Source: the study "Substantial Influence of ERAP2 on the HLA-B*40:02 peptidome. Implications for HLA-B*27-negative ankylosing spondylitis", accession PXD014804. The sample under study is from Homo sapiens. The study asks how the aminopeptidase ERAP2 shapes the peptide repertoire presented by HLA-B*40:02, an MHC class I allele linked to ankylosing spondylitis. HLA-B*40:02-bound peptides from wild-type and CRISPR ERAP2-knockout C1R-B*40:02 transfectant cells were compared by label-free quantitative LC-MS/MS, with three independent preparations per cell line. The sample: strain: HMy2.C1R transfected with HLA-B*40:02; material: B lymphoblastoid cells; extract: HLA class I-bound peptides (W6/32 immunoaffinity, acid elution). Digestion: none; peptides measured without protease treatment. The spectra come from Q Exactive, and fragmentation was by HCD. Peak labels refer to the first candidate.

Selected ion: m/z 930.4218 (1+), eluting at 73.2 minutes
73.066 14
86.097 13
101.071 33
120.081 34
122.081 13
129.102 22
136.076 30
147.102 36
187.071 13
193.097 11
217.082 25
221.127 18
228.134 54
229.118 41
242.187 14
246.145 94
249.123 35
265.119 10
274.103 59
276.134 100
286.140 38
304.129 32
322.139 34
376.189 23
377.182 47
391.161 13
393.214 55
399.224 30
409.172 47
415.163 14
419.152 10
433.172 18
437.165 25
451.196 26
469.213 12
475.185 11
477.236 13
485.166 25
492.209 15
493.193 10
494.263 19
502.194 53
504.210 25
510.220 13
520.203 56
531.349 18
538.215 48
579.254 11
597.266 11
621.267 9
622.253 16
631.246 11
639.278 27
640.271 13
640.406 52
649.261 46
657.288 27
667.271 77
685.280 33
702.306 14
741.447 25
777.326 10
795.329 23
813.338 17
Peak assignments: 246.15 y2 +QV, 393.21 y3 +F, 494.26 y4 +T, 217.08 b2 +SE, 274.10 b3 +G, 437.17 b4 +Y, 538.22 b5 +T, 685.28 b6 +F, 813.34 b7 +Q, 228.13 y2-H2O, 477.24 y4-NH3, 419.15 b4-H2O, 520.20 b5-H2O, 667.27 b6-H2O, 795.33 b7-H2O, 409.17 a4, 510.22 a5, 657.29 a6, 304.13 internal GYT-H2O, 322.14 internal GYT, 377.18 internal TFQ, 101.07 imm. Q, 120.08 imm. F, 136.08 imm. Y
Proposed sequence: SEGYTFQV [very high, 99%]
Formula: C42H59N9O15
Monoisotopic mass: 929.4131 Da
Error: +1.6 ppm
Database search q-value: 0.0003
Precursor neutral mass: 929.415 Da
Stretches of unproven order: S1-E2